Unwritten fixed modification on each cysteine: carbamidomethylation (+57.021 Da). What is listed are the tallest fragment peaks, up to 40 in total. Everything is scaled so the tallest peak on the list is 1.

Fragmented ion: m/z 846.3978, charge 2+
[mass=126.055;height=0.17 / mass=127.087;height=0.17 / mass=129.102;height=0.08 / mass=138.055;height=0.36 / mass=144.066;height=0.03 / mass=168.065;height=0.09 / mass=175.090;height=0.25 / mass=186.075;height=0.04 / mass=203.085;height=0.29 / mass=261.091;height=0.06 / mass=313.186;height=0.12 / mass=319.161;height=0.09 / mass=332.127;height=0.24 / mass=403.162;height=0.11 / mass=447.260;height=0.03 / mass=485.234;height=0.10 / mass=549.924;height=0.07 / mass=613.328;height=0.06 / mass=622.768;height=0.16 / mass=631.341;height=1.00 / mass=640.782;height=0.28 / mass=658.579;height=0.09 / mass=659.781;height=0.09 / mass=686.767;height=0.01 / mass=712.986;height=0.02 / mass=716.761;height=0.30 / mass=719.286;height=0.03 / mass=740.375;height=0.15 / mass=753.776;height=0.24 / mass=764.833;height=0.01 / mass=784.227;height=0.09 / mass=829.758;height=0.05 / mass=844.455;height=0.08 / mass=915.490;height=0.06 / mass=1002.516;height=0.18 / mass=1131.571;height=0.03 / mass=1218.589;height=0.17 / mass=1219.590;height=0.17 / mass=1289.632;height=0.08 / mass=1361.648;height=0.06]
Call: AMEAASESANVPSKGDK
Confidence in the match: very high, 99%
Mods: none; Error: -1.3 ppm; Backbone bonds with an ion: 11 of 16
Fragment assignments: 129.10 y1-H2O, 175.09 a2, 203.09 b2, 261.09 int. ME, 313.19 int. PSK, 319.16 y3, 332.13 b3, 403.16 b4, 447.26 y4, 485.23 int. PSKGD, 613.33 y6-H2O, 631.34 y6, 764.83 b16-NH3++, 844.46 y8, 915.49 y9, 1002.52 y10, 1131.57 y11, 1218.59 y12, 1219.59 y12 isotope, 1289.63 y13

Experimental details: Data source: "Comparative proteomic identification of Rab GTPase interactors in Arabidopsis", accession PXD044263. Sample species: Arabidopsis thaliana. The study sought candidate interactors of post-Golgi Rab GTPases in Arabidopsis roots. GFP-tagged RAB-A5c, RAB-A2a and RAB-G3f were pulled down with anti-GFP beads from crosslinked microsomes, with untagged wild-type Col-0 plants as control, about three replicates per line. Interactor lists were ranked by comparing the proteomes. Conditions of this sample: strain: Col-0; material: roots; treatment: naphthyl acetic acid; dose: 5 µM; time: 3 days after treatment (17 days growth); medium: 0.3x Murashige and Skoog, 1% sucrose, liquid; extract: anti-GFP co-immunoprecipitation of crosslinked microsomes. Digestion enzyme: trypsin. MS used: Q Exactive.